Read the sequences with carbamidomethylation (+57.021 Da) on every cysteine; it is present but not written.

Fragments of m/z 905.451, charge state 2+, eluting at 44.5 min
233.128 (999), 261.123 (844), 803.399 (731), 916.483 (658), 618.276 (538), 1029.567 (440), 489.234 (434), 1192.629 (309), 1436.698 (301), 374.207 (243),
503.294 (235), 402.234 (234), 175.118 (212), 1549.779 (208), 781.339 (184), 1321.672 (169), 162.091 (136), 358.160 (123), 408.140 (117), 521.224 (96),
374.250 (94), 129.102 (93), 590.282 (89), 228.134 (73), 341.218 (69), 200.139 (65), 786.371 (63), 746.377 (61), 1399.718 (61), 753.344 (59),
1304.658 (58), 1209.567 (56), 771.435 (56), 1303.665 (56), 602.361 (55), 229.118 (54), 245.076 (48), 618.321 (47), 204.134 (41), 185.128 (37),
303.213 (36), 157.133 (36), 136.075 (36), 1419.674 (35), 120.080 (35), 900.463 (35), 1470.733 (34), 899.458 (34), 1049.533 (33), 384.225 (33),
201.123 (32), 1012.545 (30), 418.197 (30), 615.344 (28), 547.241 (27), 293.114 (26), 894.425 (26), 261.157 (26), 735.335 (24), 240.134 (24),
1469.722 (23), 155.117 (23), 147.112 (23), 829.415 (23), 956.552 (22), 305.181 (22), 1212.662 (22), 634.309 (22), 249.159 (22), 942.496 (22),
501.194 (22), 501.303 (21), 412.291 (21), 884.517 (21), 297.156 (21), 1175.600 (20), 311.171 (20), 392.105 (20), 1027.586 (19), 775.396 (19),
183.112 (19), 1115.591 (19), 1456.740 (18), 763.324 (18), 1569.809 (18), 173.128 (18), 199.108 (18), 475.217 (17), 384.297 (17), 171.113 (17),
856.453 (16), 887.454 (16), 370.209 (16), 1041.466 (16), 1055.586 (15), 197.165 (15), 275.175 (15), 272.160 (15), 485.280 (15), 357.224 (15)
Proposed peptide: [Delta:H(2)C(2)]-AYLDEYIIGQDEAKR
Probability correct: 0.90
Alternatives: none close
Cleavages seen: 13 of 14 | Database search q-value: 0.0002 | Source protein: ATP-dependent Clp protease ATP-binding subunit ClpX (clpX, A0A0H5B2X5) | Organism: Prevotella intermedia | Neutral mass: 1808.887 Da | Order taken from the database: A1-Y2
Peak labels: {"175.118": "y1", "303.213": "y2", "374.250": "y3", "503.294": "y4", "618.321": "y5", "746.377": "y6", "803.399": "y7", "916.483": "y8", "1029.567": "y9", "1192.629": "y10", "1321.672": "y11", "1436.698": "y12", "1549.779": "y13", "775.396": "y13++", "261.123": "b2", "374.207": "b3", "489.234": "b4", "618.276": "b5", "781.339": "b6", "894.425": "b7", "357.224": "y3-NH3", "485.280": "y4-H2O", "786.371": "y7-NH3", "899.458": "y8-NH3", "1012.545": "y9-NH3", "1175.600": "y10-NH3", "1303.665": "y11-H2O", "1304.658": "y11-NH3", "1419.674": "y12-NH3", "763.324": "b6-H2O", "233.128": "a2", "590.282": "a5", "753.344": "a6", "171.113": "int IG", "200.139": "int AK", "201.123": "int LD-CO", "229.118": "int LD", "245.076": "int DE", "293.114": "int EY", "358.160": "int LDE", "408.140": "int DEY", "521.224": "int YLDE", "136.075": "Y immonium", "900.463": "y8-NH3 isotope"}

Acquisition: Sample origin: Prevotella intermedia ATCC 25611 = DSM 20706. Recorded for this sample: strain: ATCC 25611; medium: brain-heart infusion and tryptic soy broth with hemin, vitamin K and cysteine; time: 24 h growth. Protein cleavage by trypsin. Acquisition was done on Orbitrap Fusion Lumos.